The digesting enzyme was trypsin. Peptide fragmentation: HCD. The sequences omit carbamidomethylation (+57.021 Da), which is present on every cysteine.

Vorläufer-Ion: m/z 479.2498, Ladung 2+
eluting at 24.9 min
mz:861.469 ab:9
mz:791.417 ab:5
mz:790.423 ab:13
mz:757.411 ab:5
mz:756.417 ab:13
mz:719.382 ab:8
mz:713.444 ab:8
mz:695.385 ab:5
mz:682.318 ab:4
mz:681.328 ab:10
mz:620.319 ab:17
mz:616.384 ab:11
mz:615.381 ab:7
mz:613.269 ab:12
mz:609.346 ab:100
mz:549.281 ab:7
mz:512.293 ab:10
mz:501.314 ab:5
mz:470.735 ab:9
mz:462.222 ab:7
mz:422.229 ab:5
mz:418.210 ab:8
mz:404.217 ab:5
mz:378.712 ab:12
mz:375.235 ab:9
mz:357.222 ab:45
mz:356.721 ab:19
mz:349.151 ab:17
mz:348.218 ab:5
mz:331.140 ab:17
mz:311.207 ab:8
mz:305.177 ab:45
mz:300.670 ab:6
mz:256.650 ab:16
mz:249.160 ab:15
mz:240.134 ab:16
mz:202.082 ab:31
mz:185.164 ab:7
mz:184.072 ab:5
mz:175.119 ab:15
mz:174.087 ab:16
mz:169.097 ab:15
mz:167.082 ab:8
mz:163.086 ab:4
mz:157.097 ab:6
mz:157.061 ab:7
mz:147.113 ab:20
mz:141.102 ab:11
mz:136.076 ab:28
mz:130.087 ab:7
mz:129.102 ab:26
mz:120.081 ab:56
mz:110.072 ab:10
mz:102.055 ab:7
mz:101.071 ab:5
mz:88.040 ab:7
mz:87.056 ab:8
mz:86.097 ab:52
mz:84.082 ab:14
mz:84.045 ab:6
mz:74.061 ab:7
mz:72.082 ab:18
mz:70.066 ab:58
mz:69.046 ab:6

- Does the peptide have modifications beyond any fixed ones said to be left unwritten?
  No modification to report.

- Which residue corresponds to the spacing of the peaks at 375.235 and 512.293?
  Observed 137.058, residue mass 137.059, matched to histidine (H).

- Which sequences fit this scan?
  NSFPHSLR - 99%

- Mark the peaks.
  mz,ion
175.119,y1
375.235,y3
512.293,y4
256.650,y4²⁺
609.346,y5
305.177,y5²⁺
756.417,y6
378.712,y6²⁺
422.229,y7²⁺
202.082,b2
349.151,b3
357.222,y3-H2O
184.072,b2-H2O
331.140,b3-H2O
87.056,a1
174.087,a2
470.735,parent-NH3²⁺
70.066,imm P
86.097,imm L/I
110.072,imm H
120.081,imm F

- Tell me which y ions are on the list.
  y1, y3, y4, y5, y6 and y7.